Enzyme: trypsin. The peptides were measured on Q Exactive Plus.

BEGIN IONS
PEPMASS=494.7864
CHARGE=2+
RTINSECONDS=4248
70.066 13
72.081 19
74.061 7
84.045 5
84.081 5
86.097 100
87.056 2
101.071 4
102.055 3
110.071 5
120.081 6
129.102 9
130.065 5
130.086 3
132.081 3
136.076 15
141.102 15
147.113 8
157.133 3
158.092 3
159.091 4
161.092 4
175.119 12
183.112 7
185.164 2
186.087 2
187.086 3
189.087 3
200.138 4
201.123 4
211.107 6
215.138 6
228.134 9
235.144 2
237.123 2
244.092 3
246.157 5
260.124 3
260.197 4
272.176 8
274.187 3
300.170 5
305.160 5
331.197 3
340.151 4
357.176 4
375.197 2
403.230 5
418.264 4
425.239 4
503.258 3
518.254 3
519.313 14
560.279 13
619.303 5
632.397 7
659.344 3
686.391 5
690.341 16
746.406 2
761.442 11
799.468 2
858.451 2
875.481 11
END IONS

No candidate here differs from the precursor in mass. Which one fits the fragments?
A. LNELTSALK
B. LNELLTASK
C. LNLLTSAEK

The answer is A. For the b and y ions, the match counts are 9 for A, 7 for B and 4 for C.

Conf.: 99%
Ion assignments:
imm(T)	74.061
imm(E-H2O)	84.045
imm(K-NH3)	84.081
imm(L/I)	86.097
imm(N)	87.056
imm(E)	102.055
y1-H2O	129.102
y1-NH3	130.086
y1	147.113
int. TS-CO	161.092
int. TS	189.087
a2	200.138
y4-NH3^2	201.123
b2-NH3	211.107
int. LT	215.138
b2	228.134
int. NE	244.092
int. TSA	260.124
y2	260.197
b3-NH3	340.151
b3	357.176
y4	418.264
y5	519.313
y6	632.397
y7	761.442
y8-NH3	858.451
y8	875.481